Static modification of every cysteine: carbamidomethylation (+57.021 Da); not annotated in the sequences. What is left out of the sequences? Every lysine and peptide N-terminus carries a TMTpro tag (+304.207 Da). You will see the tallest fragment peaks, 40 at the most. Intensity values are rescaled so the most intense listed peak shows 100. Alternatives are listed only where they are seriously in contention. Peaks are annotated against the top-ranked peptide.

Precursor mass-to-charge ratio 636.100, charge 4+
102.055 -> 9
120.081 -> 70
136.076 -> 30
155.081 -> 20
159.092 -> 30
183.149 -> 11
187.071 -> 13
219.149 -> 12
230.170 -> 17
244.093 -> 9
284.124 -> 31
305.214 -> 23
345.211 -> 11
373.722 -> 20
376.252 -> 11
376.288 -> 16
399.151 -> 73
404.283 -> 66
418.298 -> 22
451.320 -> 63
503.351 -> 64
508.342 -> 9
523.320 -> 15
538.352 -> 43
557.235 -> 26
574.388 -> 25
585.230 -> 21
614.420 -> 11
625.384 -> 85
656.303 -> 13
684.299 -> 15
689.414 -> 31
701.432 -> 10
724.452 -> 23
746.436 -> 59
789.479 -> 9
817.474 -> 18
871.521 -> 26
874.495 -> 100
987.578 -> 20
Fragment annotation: y1 (451.320); y2 (538.352); y3 (625.384); y4 (724.452); y5 (871.521); b1 (404.283); b2 (503.351); b3 (574.388); b4 (689.414); b5 (746.436); b6 (817.474); b7 (874.495); b8 (987.578); a1 (376.288); a6 (789.479); int(PG) (155.081); int(AD) (187.071); int(ADG) (244.093); int(PGE) (284.124); int(PGED) (399.151); int(PGEDW) (585.230); int(PGEDWV) (684.299); immonium E (102.055); immonium F (120.081); immonium W (159.092); tag ion (305.214)
Candidates, best first:
* VVADGAGLPGEDWVFVSSK [confident]
Intensity explained: 82% | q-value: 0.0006 | Source protein: GDP-L-fucose synthase (GFUS, Q13630) | Location: 26-44 | Organism: Homo sapiens

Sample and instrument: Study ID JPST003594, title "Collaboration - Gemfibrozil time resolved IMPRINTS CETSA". Species sampled: Homo sapiens. Sample details: strain: PC3; fraction: 12. Protease for the digest: trypsin. Fragmentation was carried out by HCD, with Q Exactive as the instrument.